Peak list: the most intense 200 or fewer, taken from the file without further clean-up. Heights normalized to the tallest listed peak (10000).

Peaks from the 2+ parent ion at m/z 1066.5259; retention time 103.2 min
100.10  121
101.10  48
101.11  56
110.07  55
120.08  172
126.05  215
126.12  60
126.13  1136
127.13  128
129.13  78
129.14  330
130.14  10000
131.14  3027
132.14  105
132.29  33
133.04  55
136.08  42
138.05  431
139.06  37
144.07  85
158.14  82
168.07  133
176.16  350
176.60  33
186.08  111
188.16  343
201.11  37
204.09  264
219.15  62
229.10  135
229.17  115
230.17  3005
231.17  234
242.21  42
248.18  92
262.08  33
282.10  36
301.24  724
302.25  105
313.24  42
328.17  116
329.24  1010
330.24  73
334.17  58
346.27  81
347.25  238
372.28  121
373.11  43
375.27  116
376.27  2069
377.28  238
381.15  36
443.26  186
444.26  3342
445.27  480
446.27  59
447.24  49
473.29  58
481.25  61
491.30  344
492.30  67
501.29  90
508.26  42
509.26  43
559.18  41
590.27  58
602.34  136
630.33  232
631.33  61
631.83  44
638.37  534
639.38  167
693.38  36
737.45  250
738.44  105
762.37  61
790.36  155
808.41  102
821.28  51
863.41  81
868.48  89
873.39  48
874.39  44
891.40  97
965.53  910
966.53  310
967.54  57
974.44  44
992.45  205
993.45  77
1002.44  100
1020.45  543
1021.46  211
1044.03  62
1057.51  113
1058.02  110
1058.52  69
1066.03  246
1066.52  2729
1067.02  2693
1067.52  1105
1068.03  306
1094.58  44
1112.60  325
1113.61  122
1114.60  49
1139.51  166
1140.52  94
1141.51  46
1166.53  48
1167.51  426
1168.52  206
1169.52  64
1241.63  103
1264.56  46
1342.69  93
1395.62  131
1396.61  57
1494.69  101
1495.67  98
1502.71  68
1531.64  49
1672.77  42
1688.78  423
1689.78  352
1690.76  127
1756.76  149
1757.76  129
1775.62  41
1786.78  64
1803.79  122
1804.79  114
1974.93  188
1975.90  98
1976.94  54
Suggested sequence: (+229.16)-VN(+0.98)GEC(+57.02)TEFPMVFDK(+229.16) 99%
Modified residues: a TMT 6/10/11-plex tag on the N-terminus, deamidation on N2, carbamidomethylation on C5 and a TMT 6/10/11-plex tag on K14; Formula: C89[13C]8H148N18[15N]2O29S2; Calculated mass: 2131.0372 Da; Mass error: +0.0 ppm; From protein: Major allergen Equ c 1 (Q95182); Position in protein: 79-92; Taxon: Equus caballus; Order taken from the database: none
Ion assignments:
- 130.14: reporter
- 444.26: b2
- 131.14: reporter
- 230.17: whole tag
- 1066.52: precursor++
- 1067.02: precursor++ isotope
- 376.27: y1
- 126.13: reporter
- 1067.52: precursor++ 2nd isotope
- 329.24: b1
- 965.53: y6
- 301.24: a1
- 1020.45: b7
- 638.37: y3
- 445.27: b2 isotope
- 1167.51: b8
- 1688.78: y12
- 1689.78: y12 isotope
- 491.30: y2
- 129.14: reporter
- 1112.60: y7
- 966.53: y6 isotope
- 1068.03: precursor++ 3rd isotope
- 737.45: y4
- 377.28: y1 isotope
- 231.17: whole tag isotope
- 630.33: b4
- 1021.46: b7 isotope
- 1168.52: b8 isotope
- 992.45: a7
- 120.08: immonium F
- 639.38: y3 isotope
- 1139.51: a8
- 790.36: b5
- 1756.76: b13
- 602.34: a4
- 229.10: int(PM)
- 1395.62: b10
- 1757.76: b13 isotope
- 127.13: reporter
- 1803.79: y13
- 1113.61: y7 isotope
- 328.17: int(PMV)
- 1804.79: y13 isotope
- 1057.51: precursor-H2O++
- 1058.02: precursor-H2O++ isotope
- 132.14: reporter isotope
- 302.25: a1 isotope
- 1241.63: y8
- 1494.69: b11
- 1002.44: b7-H2O
- 891.40: b6
- 1140.52: a8 isotope
- 1342.69: y9
- 501.29: b3
- 868.48: y5
- 863.41: a6
- 129.13: reporter
- 993.45: a7 isotope
- 330.24: b1 isotope
- 1058.52: precursor-H2O++ 2nd isotope
- 1502.71: y10
- 492.30: y2 isotope
- 1786.78: y13-NH3
- 1169.52: b8 2nd isotope
- 126.12: reporter
- 446.27: b2 2nd isotope
- 590.27: int(PMVFD)
- 473.29: a3
- 1396.61: b10 isotope
- 967.54: y6 2nd isotope
- 133.04: immonium C(cam)
- 1114.60: y7 2nd isotope
- 873.39: b6-H2O
- 1264.56: b9
- 1141.51: a8 2nd isotope
- 1094.58: y7-H2O
- 874.39: b6-H2O isotope
- 201.11: int(PM-CO)
- 262.08: int(C(+57.02)T)

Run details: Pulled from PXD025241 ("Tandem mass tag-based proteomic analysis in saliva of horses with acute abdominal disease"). The sample under study is from Equus caballus. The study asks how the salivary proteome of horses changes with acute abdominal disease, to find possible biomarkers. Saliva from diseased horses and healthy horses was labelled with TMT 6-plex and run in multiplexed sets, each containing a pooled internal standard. Recorded for this sample: material: saliva; mixed conditions: acute abdominal disease and healthy horses with pooled internal standard. Proteins were subjected to digestion with trypsin. What were the spectra measured on? Q Exactive Plus.